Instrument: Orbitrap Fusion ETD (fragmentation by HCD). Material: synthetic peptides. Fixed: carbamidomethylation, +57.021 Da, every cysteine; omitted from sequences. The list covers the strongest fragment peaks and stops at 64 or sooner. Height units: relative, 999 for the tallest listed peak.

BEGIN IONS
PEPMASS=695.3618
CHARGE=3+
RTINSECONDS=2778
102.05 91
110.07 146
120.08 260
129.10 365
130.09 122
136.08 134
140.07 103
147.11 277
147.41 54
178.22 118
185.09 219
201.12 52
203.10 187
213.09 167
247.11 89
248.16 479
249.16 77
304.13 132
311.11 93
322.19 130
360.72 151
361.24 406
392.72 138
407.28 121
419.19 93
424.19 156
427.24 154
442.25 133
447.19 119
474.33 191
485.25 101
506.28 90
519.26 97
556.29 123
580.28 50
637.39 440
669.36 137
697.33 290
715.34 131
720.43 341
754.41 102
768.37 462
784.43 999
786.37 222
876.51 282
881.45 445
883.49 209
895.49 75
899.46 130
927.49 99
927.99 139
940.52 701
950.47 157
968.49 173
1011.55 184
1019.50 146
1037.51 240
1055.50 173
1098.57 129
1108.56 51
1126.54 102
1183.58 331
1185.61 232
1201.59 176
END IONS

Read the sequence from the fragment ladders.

With m/z 695.3618 and charge 3+, the precursor has a neutral mass of 2083.064 Da.

y-ion ladder, read starting at the C-terminus, from H2O plus a proton (19.018):
y1 147.11: +128.09 = K
y2 248.16: +101.05 = T
y3 361.24: +113.08 = L/I
y4 474.33: +113.09 = L/I
y5 637.39: +163.06 = Y
y6 784.43: +147.04 = M(+15.99)
y7 883.49: +99.06 = V
y8 940.52: +57.03 = G
y9 1011.55: +71.03 = A
y10 1098.57: +87.02 = S
y11 1185.61: +87.04 = S
From the final y ion to the full peptide (MH+): 898.46 = residues left unassigned

b ions: N-terminus first, starting mass one proton (1.007):
b ion 715.34: +714.33 = residues left unassigned
b ion 786.37: +71.03 = A
b ion 899.46: +113.09 = L/I
b ion 1201.59: +302.13 = residues left unassigned

These singly charged ions give only part of the sequence: <714.33>ALSSAGVM[Oxidation]YLLTK. Mass does not tell L from I, so L stands for either.

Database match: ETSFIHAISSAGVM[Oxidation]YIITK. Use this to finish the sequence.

- ETSFIH: calculated 714.334, observed 714.33
Calculated mass 2083.066 Da; observed 2083.064 Da.

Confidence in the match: 0.99
Fragment ions: {"102.05": "a1", "110.07": "Imm-H", "120.08": "Imm-F", "129.10": "y1-H2O", "130.09": "y1-NH3", "136.08": "Imm-Y", "147.11": "y1", "201.12": "IS internal", "203.10": "a2", "213.09": "b2-H2O", "247.11": "VM[Oxidation] internal", "248.16": "y2", "249.16": "y2+i", "304.13": "GVM[Oxidation] internal", "311.11": "M[Oxidation]Y internal", "322.19": "IHA internal", "360.72": "y6-CH4SO²⁺", "361.24": "y3", "392.72": "y6²⁺", "424.19": "M[Oxidation]YI internal", "442.25": "y7²⁺", "447.19": "b4-H2O", "474.33": "y4", "485.25": "SFIH internal", "506.28": "y9²⁺", "637.39": "y5", "697.33": "b6-H2O", "715.34": "b6", "720.43": "y6-CH4SO", "768.37": "b7-H2O", "784.43": "y6", "786.37": "b7", "876.51": "y8-CH4SO", "881.45": "b8-H2O", "883.49": "y7", "895.49": "y17-CH4SO²⁺", "899.46": "b8", "927.49": "y17²⁺", "927.99": "y17²⁺+i", "940.52": "y8", "968.49": "b9-H2O", "1011.55": "y9", "1098.57": "y10", "1126.54": "b11-H2O", "1183.58": "b12-H2O", "1185.61": "y11", "1201.59": "b12"}